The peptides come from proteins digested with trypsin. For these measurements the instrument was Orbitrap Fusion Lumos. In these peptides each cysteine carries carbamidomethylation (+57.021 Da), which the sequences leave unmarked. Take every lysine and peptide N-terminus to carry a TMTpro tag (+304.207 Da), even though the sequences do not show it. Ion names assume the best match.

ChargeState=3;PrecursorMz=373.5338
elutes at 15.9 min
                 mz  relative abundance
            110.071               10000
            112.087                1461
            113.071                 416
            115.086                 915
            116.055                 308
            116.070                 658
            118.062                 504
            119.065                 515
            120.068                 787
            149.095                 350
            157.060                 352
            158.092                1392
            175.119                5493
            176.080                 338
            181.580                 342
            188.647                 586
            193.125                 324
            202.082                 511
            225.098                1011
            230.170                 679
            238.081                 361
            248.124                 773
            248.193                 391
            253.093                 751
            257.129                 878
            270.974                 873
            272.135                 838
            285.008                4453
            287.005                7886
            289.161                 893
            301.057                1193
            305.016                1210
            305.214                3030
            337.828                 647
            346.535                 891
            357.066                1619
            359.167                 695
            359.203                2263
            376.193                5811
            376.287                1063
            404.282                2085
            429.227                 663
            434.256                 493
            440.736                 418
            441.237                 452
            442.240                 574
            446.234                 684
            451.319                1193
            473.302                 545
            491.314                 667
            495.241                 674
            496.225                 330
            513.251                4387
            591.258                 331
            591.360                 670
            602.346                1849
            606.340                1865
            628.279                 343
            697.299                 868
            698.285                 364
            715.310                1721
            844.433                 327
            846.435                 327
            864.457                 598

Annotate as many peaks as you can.
175.119 [y1 +R] | 289.161 [y2 +N] | 376.193 [y3 +S] | 513.251 [y4 +H] | 257.129 [y4^2] | 628.279 [y5 +D] | 715.310 [y6 +S] | 404.282 [b1 +V] | 491.314 [b2 +S] | 606.340 [b3 +D] | 158.092 [y1-NH3] | 272.135 [y2-NH3] | 359.167 [y3-NH3] | 495.241 [y4-H2O] | 496.225 [y4-NH3] | 248.124 [y4-H2O^2] | 697.299 [y6-H2O] | 698.285 [y6-NH3] | 473.302 [b2-H2O] | 376.287 [a1] | 202.082 [SN internal] | 225.098 [HS internal] | 253.093 [DH internal] | 110.071 [Imm-H] | 112.087 [Imm-R-NH3] | 305.214 [cleaved tag]

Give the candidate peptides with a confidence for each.
VSDHSNR (prob. 0.99)